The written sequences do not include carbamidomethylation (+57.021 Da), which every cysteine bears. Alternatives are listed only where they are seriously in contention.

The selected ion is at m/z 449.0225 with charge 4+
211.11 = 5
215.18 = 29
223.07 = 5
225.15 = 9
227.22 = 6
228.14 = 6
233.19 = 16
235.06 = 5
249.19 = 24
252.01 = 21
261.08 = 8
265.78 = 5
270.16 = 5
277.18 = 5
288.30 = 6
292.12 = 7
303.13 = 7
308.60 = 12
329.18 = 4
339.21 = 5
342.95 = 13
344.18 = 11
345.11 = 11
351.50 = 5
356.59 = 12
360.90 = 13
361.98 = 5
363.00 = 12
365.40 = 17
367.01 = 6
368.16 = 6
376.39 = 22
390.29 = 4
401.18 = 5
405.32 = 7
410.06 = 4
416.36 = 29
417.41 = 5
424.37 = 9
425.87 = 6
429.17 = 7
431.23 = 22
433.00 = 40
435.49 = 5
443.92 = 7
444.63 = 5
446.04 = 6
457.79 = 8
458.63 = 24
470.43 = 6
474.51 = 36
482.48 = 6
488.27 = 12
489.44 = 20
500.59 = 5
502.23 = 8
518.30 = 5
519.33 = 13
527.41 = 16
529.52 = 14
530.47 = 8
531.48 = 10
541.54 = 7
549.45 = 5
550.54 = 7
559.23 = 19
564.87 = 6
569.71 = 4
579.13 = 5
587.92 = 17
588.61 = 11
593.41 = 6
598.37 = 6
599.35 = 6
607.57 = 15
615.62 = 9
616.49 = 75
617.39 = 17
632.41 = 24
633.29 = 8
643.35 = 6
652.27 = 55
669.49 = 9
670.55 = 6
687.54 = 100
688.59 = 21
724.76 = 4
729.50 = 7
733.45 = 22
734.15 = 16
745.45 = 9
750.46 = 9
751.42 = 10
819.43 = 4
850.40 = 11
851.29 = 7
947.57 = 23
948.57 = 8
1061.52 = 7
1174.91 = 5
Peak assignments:
416.36  y_3
529.52  y_4
616.49  y_5
687.54  y_6
425.87  y_7^2+
947.57  y_8
474.51  y_8^2+
531.48  y_9^2+
587.92  y_10^2+
652.27  y_11^2+
733.45  y_12^2+
489.44  y_12^3+
215.18  b_2
669.49  y_6-H2O
417.41  y_3 isotope
617.39  y_5 isotope
688.59  y_6 isotope
948.57  y_8 isotope
Suggested sequence: TLLYKLNPYASILRK
Confidence in the match: 0.99
Molecular formula: C85H141N21O21 | Intensity explained: 39% | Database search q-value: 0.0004 | Observed mass: 1792.061 Da | Stretches of unproven order: T1-L2, L13-K15

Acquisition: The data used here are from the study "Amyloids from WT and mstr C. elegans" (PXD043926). The sample comes from Caenorhabditis elegans. Cleaved with trypsin. Precursors were fragmented using HCD; instrument: Orbitrap Fusion Lumos. Fragment masses are of low resolution, good to about 0.5 m/z.